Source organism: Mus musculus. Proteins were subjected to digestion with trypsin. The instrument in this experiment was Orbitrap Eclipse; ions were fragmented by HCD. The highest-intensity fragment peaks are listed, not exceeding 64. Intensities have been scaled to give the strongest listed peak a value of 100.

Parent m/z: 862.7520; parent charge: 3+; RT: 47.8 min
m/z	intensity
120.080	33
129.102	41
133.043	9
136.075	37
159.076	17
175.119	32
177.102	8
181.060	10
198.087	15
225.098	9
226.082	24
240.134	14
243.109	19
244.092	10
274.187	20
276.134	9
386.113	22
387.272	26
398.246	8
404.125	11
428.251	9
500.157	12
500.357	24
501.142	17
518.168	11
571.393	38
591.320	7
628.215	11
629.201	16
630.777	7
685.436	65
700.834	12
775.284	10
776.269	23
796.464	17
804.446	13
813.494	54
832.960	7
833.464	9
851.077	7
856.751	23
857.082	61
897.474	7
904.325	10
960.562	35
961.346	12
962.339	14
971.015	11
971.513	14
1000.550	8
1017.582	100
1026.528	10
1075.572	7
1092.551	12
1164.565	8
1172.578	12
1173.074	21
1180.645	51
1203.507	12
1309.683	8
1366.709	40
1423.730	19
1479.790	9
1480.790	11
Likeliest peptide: QNC(cam)DQFE(cam)KLGEYGFQNALIVR (confidence 0.65) or QNC(cam)DQFEK(cam)LGEYGFQNALIVR (confidence 0.10) or something else (confidence 0.25)
Too few site-determining ions to place the modification firmly.
Peak labels for the first candidate:
imm F: 120.080
imm C(cam): 133.043
imm Y: 136.075
y1: 175.119
b2-H2O: 225.098
b2-NH3: 226.082
b2: 243.109
int(DQ): 244.092
y2: 274.187
int(QF): 276.134
b3-NH3: 386.113
y3: 387.272
int(C(cam)DQ): 404.125
int(E(cam)KL): 428.251
b4-H2O: 500.157
y4: 500.357
b4-NH3: 501.142
b4: 518.168
y5: 571.393
b5-H2O: 628.215
b5-NH3: 629.201
y6: 685.436
b6-H2O: 775.284
b6-NH3: 776.269
y7-NH3: 796.464
y14^2+: 804.446
y7: 813.494
precursor-H2O^3+: 856.751
precursor-NH3^3+: 857.082
y15^2+: 897.474
y8: 960.562
b7-H2O: 961.346
b7-NH3: 962.339
y16^2+: 971.015
y16^2+ M+1: 971.513
y9-NH3: 1000.550
y9: 1017.582
y17-NH3^2+: 1026.528
y18^2+: 1092.551
y19^2+: 1172.578
y19^2+ M+1: 1173.074
y10: 1180.645
b9-NH3: 1203.507
y11: 1309.683
y12: 1366.709
y13: 1479.790
y13 M+1: 1480.790